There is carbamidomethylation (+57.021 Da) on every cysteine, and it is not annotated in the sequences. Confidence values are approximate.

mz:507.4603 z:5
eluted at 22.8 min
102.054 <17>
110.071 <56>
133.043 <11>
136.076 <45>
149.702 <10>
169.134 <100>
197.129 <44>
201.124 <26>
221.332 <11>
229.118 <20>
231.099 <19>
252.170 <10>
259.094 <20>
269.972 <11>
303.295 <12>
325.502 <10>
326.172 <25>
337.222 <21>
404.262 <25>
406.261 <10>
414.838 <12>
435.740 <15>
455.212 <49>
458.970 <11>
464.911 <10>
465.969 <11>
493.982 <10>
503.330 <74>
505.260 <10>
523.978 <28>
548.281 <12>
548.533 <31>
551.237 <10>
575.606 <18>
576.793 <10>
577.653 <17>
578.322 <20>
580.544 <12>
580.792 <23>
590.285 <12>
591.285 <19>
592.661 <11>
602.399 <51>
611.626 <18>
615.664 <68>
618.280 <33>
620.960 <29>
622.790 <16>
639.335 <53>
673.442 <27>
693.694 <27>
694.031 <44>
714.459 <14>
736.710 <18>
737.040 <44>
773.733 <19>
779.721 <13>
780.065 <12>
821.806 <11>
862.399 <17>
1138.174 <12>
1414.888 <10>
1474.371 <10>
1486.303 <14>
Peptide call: PVEEYAN[Deamidated]CHLARAPNHAVVTRK
Confidence: 0.55
Other contenders: PVEEYANCHLARAPN[Deamidated]HAVVTRK (0.45)
Localization is not certain.
From protein: Serotransferrin (TF, P02787)
Residues: 589-610
Organism: Homo sapiens
What each peak is (first sequence): [(102.054, "E immonium"), (110.071, "H immonium"), (133.043, "C(cam) immonium"), (136.076, "Y immonium"), (169.134, "a2"), (197.129, "b2"), (201.124, "int VT"), (229.118, "int VE"), (231.099, "int EE-28"), (252.170, "y4^2+"), (259.094, "int EE"), (326.172, "b3"), (337.222, "y6^2+"), (404.262, "y3"), (455.212, "b4"), (503.330, "y4"), (523.978, "y14^3+"), (590.285, "a5"), (602.399, "y5"), (615.664, "y16^3+"), (618.280, "b5"), (620.960, "b16^3+"), (639.335, "y17^3+"), (673.442, "y6"), (693.694, "y18^3+"), (694.031, "y18^3+ M+1"), (736.710, "y19^3+"), (737.040, "y19^3+ M+1"), (779.721, "y20^3+"), (862.399, "b15^2+")]

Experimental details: The analysed material came from Homo sapiens. The peptides result from digestion with trypsin. Fragmentation | HCD.